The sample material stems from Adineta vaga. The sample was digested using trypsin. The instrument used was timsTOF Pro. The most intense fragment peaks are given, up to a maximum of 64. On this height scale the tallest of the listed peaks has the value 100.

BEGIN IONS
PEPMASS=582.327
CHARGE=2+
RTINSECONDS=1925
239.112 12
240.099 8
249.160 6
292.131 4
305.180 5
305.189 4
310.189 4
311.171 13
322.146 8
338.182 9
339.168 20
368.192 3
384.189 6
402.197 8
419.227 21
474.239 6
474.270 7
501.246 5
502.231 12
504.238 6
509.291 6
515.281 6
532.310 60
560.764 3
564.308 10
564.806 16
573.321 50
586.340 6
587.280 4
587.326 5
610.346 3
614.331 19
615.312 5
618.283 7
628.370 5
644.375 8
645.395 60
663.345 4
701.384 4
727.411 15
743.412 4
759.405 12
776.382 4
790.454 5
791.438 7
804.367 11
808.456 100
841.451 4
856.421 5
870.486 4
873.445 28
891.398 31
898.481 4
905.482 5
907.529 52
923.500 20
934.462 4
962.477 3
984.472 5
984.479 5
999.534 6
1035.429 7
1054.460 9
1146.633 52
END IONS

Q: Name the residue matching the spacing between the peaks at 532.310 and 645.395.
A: The two peaks differ by 113.085; this matches leucine or isoleucine (L/I), residue mass 113.084.

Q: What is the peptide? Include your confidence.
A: QQVYILNGTK
Certainty: 99%

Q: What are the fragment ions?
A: b2-H2O 239.112 | b2-NH3 240.099 | y3 305.180 | b3-H2O 338.182 | b3-NH3 339.168 | y4-NH3 402.197 | y4 419.227 | b4-H2O 501.246 | b4-NH3 502.231 | y9-H2O++ 509.291 | y5-NH3 515.281 | y5 532.310 | precursor-H2O++ 573.321 | b5-H2O 614.331 | b5-NH3 615.312 | y6-NH3 628.370 | y6 645.395 | b6-H2O 727.411 | y7-H2O 790.454 | y7-NH3 791.438 | y7 808.456 | b7-H2O 841.451 | b8-H2O 898.481 | y8 907.529 | b9-H2O 999.534

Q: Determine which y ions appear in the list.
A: y3, y4, y5, y6, y7 and y8.

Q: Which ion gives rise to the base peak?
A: That's y7 at m/z 808.456, in other words the last 7 residues (YILNGTK), charge 1+.